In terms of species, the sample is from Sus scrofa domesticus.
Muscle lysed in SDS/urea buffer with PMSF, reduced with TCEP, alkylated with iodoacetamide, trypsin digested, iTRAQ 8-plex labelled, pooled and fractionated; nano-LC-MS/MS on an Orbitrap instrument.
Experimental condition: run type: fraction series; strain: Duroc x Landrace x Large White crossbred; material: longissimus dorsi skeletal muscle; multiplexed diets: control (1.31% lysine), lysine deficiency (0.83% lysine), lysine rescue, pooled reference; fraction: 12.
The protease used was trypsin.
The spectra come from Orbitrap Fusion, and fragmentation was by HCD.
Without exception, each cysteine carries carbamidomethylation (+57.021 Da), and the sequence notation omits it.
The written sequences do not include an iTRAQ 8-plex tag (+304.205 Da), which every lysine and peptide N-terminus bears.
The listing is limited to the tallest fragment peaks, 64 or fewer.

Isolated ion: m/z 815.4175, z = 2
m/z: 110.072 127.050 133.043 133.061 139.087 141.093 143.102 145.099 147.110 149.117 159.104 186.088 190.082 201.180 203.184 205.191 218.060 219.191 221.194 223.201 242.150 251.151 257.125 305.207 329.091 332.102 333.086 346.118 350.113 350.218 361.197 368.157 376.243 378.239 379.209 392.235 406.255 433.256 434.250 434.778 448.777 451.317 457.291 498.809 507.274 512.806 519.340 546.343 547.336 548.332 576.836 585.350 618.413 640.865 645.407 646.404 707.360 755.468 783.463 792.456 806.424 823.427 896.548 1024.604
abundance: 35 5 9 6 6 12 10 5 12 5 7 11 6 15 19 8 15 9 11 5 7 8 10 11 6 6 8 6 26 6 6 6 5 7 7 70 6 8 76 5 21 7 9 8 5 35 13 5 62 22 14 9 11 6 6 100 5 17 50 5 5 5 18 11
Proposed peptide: EIVHIQAGQCGN
P(correct): 50%
Could also be: EIVHLQAGQCGN (prob. 50%)
I/L variants: identical fragment masses.
Matched peaks, taking the likeliest candidate: {"y1 +N": 133.061, "y2 +G": 190.082, "y3 +C": 350.113, "b1 +E": 434.250, "b2 +I": 547.336, "b3 +V": 646.404, "b4 +H": 783.463, "b5 +I": 896.548, "b6 +Q": 1024.604, "b6^2": 512.806, "b7^2 +A": 548.332, "b8^2 +G": 576.836, "b9^2 +Q": 640.865, "y3-H2O": 332.102, "y3-NH3": 333.086, "a1": 406.255, "a2": 519.340, "a3": 618.413, "a4": 755.468, "internal GQ": 186.088, "internal CG": 218.060, "internal IQ": 242.150, "internal HI": 251.151, "internal QAG": 257.125, "internal GQC": 346.118, "internal IVH": 350.218, "internal HIQ": 379.209, "Imm-H": 110.072, "Imm-C(cam)": 133.043}